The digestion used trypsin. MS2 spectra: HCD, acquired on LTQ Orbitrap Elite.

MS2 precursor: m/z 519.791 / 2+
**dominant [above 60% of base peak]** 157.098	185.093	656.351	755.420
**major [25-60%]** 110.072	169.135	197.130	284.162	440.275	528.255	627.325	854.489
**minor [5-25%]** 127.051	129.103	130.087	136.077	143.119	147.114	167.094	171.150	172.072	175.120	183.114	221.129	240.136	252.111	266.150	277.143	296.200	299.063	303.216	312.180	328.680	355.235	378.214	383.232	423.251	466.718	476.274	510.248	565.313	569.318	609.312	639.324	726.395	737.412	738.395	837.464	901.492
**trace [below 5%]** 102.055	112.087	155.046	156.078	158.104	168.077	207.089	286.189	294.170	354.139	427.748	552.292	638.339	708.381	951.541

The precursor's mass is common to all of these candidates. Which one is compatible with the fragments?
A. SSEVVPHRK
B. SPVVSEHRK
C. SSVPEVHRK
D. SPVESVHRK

Pick B, SPVVSEHRK. Matched b and y ions per candidate: 5 for A, 15 for B, 5 for C and 11 for D.

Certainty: confident
Explained peaks: 147.114 [y1], 303.216 [y2], 440.275 [y3], 569.318 [y4], 656.351 [y5], 328.680 [y5 2+], 755.420 [y6], 378.214 [y6 2+], 854.489 [y7], 427.748 [y7 2+], 951.541 [y8], 476.274 [y8 2+], 185.093 [b2], 284.162 [b3], 383.232 [b4], 129.103 [y1-H2O], 130.087 [y1-NH3], 286.189 [y2-NH3], 423.251 [y3-NH3], 552.292 [y4-NH3], 638.339 [y5-H2O], 639.324 [y5-NH3], 737.412 [y6-H2O], 738.395 [y6-NH3], 837.464 [y7-NH3], 266.150 [b3-H2O], 157.098 [a2], 355.235 [a4], 169.135 [int. PV-CO], 197.130 [int. PV], 294.170 [int. HR], 296.200 [int. PVV], 510.248 [int. SEHR], 102.055 [imm(E)], 110.072 [imm(H)], 112.087 [imm(R-NH3)], 158.104 [a2 isotope]